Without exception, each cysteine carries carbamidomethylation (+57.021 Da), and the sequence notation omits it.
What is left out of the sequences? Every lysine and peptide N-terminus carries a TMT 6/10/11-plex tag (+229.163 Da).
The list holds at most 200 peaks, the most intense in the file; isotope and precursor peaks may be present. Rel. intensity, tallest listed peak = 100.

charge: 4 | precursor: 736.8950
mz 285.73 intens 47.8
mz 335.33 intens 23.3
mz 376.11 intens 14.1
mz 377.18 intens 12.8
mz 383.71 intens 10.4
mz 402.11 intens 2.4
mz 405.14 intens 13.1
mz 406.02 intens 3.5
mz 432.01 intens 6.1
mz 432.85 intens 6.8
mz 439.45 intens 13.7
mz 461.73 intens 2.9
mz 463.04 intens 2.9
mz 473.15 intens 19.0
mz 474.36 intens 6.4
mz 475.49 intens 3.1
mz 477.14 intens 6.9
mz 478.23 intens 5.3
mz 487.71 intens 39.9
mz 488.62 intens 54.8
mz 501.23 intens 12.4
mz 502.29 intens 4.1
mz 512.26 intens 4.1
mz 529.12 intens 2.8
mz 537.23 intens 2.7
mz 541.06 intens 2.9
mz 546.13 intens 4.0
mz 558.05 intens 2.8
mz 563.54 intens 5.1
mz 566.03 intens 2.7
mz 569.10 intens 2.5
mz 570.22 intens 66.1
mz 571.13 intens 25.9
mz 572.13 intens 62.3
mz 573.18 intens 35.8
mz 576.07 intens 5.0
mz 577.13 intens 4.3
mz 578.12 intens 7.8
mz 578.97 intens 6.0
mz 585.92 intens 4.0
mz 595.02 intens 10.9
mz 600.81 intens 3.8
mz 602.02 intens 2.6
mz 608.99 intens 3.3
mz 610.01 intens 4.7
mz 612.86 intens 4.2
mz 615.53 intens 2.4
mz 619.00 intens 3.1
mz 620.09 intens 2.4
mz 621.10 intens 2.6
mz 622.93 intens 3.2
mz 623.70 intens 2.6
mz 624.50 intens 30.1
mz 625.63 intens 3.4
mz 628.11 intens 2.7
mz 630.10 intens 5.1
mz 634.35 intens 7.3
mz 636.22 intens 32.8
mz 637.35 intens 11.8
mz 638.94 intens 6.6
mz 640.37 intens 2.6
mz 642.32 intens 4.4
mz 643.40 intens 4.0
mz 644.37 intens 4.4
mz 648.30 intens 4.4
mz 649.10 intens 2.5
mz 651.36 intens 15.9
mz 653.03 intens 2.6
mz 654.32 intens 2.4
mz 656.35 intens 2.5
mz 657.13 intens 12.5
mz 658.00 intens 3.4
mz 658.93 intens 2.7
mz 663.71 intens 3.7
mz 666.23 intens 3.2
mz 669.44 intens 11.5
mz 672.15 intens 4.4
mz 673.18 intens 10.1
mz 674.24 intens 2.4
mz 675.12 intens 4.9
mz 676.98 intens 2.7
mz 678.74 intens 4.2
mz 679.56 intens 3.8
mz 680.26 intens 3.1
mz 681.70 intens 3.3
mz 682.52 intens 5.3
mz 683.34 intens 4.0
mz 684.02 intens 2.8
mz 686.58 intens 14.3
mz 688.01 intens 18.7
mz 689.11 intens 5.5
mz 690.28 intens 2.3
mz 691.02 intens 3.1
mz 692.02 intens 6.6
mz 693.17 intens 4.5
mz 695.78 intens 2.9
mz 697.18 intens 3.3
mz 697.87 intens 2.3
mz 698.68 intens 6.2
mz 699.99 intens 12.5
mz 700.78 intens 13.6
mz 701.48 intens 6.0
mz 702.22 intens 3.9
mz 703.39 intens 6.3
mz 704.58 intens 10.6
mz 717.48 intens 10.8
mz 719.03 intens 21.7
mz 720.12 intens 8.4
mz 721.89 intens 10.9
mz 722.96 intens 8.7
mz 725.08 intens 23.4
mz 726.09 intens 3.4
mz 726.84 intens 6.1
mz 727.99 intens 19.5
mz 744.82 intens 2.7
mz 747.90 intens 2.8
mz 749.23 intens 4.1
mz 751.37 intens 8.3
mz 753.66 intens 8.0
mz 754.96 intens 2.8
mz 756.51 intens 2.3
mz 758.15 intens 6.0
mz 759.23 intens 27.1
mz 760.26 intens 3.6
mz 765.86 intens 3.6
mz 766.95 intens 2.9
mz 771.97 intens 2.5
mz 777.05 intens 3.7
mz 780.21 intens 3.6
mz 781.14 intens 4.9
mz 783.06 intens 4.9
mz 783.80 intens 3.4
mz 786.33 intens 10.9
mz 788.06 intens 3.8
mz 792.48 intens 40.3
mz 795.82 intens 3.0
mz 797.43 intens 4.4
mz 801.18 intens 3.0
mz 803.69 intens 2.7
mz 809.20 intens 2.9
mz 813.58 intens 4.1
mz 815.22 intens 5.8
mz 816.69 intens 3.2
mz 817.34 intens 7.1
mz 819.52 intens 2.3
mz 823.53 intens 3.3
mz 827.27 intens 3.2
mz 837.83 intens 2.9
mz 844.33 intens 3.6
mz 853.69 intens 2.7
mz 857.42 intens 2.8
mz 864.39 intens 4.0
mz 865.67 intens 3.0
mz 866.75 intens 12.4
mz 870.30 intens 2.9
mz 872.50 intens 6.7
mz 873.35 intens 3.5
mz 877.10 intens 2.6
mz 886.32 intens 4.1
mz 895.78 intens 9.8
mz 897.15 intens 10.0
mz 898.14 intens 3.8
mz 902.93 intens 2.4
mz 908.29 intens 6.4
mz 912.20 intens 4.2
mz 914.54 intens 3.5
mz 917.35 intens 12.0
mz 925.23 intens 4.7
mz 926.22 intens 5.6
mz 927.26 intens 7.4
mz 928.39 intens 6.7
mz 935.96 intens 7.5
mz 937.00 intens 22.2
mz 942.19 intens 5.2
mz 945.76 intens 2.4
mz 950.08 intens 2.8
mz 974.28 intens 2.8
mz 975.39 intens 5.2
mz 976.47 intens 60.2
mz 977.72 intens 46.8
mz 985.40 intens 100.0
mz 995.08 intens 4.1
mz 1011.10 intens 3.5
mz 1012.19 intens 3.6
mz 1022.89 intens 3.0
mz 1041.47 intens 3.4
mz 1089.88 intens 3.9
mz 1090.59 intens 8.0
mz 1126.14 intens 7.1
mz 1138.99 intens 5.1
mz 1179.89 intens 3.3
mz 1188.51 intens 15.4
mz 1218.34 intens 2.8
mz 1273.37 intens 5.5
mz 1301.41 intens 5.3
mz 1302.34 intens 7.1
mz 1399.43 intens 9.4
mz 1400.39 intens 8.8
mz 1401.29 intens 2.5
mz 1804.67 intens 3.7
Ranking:
1. TAVAPPPLPGANNSGSET(+79.97)PPPLPPK	0.70
2. TAVAPPPLPGANNSGS(+79.97)ETPPPLPPK	0.25
The doubt is over which residue is modified.
Taxon: Mus musculus; Precursor neutral mass: 2943.551 Da
Peaks accounted for, assuming the first:
y3²⁺ 285.73
y1 376.11
b6²⁺ 383.71
b2 402.11
y6²⁺ 439.45
y2 473.15
y7²⁺ 487.71
b8²⁺ 488.62
b3 501.23
b3+i 502.29
y3 570.22
y3+i 571.13
b4 572.13
b5-H2O 651.36
b14²⁺ 759.23
b17²⁺ 895.78
b18-H3PO4²⁺ 937.00
b8 976.47
b19-H3PO4²⁺ or y17²⁺ 985.40
b22²⁺ 1188.51

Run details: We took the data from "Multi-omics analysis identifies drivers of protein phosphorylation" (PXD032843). Taxonomy: Mus musculus. The sample: strain: Collaborative Cross strains (mixed in multiplex); material: liver; treatment: fasted 6 hours; extract: Fe-NTA phosphopeptide enrichment; multiplexed samples: male and female mice of 58 Collaborative Cross strains plus pooled reference. Digest: trypsin. Ions fragmented via CID. Low-resolution MS/MS; allow 0.5 m/z on fragment masses.